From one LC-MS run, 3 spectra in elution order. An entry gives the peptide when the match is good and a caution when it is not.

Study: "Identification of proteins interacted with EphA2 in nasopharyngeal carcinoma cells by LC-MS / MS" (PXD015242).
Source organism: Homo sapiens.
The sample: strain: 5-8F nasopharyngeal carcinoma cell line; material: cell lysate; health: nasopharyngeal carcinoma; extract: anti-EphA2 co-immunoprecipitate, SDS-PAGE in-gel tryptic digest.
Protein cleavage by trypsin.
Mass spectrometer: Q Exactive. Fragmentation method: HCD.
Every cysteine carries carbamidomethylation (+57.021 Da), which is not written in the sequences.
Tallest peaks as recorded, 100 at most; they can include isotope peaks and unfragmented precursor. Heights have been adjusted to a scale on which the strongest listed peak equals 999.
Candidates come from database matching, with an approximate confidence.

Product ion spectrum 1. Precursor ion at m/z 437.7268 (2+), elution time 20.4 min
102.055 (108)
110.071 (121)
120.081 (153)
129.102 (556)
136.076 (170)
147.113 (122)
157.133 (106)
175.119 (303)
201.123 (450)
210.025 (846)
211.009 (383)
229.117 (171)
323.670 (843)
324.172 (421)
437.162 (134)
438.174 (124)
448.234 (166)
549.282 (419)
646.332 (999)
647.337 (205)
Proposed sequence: IDPTLCR
Match confidence: 80%
Next best: something else, 20%
Annotation: 646.332 y_5+, 323.670 y_5++, 201.123 a_2+, 324.172 y_5++ iso1, 549.282 y_4+, 175.119 y_1+, 647.337 y_5+ iso1, 229.117 b_2+, 448.234 y_3+

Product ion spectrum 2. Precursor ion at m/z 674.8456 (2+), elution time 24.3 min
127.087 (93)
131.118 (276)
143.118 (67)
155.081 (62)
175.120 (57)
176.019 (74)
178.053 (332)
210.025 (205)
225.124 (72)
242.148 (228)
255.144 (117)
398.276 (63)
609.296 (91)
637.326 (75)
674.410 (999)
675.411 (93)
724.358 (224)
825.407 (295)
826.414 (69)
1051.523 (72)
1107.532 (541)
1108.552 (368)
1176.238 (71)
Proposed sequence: LQGPQTSAEVYR
Match confidence: 90%
Annotation: 1107.532 y_10+, 825.407 y_7+, 242.148 b_2+, 724.358 y_6+, 127.087 internal GP-CO, 609.296 y_11-H2O++, 637.326 y_5+, 225.124 b_2-NH3+, 826.414 y_7+ iso1, 155.081 internal GP, 175.120 y_1+

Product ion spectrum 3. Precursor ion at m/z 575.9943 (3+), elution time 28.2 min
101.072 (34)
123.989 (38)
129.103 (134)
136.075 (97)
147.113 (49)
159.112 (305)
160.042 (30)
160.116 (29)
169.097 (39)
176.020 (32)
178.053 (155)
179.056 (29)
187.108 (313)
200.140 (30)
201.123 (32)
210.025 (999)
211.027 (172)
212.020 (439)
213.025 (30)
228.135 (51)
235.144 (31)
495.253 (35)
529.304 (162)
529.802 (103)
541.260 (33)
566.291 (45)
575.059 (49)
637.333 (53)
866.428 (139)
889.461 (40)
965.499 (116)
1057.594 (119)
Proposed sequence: unknown